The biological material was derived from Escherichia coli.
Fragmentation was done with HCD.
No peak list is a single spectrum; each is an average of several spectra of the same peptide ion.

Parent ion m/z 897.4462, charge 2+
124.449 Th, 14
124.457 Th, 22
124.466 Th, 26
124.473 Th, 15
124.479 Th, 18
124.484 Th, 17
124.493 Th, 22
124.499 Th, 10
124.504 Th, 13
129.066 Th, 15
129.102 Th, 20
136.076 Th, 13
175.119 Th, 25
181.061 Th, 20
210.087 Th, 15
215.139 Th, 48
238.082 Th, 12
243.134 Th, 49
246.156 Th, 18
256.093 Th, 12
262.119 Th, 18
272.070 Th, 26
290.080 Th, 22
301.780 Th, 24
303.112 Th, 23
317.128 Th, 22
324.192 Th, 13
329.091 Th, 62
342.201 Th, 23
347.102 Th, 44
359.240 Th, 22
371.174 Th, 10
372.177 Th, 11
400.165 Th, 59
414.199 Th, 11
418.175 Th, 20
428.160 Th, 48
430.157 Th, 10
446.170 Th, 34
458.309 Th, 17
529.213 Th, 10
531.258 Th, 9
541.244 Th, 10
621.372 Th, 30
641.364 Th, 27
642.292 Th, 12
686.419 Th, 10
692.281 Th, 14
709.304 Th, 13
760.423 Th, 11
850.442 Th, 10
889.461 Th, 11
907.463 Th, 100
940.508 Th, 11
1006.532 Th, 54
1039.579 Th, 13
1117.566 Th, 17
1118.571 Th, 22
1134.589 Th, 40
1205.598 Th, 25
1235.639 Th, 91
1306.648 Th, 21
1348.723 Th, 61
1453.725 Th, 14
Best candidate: EC[Carbamidomethyl]GVLTQVGNDYVIAR
Assignment confidence: 99%
Other possibilities: none
PTMs: carbamidomethylation on C2
Formula: C76H124N22O26S
Calculated mass: 1792.8778 Da
Explained intensity: 56%
Bond coverage: 13 of 15
Protein: Probable HTH-type transcriptional regulator LgoR (lgoR, P39399)
Marked peaks:
136.076 imm. Y
175.119 y1
215.139 internal LT
246.156 y2
272.070 b2-H2O
290.080 b2
317.128 internal C[Carbamidomethyl]GV
329.091 b3-H2O
347.102 b3
359.240 y3
418.175 a4
428.160 b4-H2O
446.170 b4
458.309 y4
541.244 b5-H2O
621.372 y5
642.292 b6-H2O
850.442 y7
907.463 y8
1006.532 y9
1117.566 y10-NH3
1118.571 y10-NH3 iso1
1134.589 y10
1235.639 y11
1348.723 y12